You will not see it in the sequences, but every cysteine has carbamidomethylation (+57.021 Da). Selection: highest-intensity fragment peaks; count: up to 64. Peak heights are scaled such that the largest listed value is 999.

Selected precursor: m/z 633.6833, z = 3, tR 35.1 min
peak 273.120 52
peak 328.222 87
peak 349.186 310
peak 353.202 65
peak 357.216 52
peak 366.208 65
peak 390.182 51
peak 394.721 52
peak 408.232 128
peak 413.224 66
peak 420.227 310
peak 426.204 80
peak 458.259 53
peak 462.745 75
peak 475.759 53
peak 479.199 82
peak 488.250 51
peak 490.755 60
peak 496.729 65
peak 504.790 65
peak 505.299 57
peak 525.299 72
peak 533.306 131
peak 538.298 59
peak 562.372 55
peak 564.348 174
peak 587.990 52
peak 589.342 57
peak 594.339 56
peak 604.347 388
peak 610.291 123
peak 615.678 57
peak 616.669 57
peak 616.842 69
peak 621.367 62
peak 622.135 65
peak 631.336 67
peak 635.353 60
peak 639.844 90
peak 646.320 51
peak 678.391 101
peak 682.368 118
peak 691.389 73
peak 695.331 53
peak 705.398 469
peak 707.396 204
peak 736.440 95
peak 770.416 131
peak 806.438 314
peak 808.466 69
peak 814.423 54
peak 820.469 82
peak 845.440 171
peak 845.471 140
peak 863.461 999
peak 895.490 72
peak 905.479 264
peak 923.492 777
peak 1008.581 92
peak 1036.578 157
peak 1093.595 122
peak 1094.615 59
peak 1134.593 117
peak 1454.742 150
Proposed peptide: TLLVHGGTSGIGTTAIAMAK, 0.99
Modifications: none
Elemental formula: C82H143N23O26S
Calculated mass: 1898.0295 Da
Share of listed intensity explained: 64%
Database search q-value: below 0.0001
From protein: NAD(P)H quinone oxidoreductase, PIG3 family (CCNA_03402, A0A0H3CBI0)
Location: 144-163
Species: Caulobacter vibrioides
Cleavage: one end was not made by the enzyme
Annotated peaks: 349.186 (y3), 420.227 (y4), 533.306 (y5), 604.347 (y6), 705.398 (y7), 353.202 (y7²⁺), 806.438 (y8), 863.461 (y9), 639.844 (y14²⁺), 328.222 (b3), 564.348 (b5), 621.367 (b6), 678.391 (b7), 923.492 (b10), 1036.578 (b11), 1093.595 (b12), 394.721 (y8-H2O²⁺), 845.440 (y9-H2O), 1454.742 (y16-H2O), 905.479 (b10-H2O), 538.298 (b12-H2O²⁺), 895.490 (a10), 1008.581 (a11)

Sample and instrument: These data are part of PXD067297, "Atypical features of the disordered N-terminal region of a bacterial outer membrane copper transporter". Sample organism: Caulobacter vibrioides NA1000. The sample: strain: NA1000; medium: PYE. The enzyme used for digestion was trypsin. Source instrument: timsTOF Pro.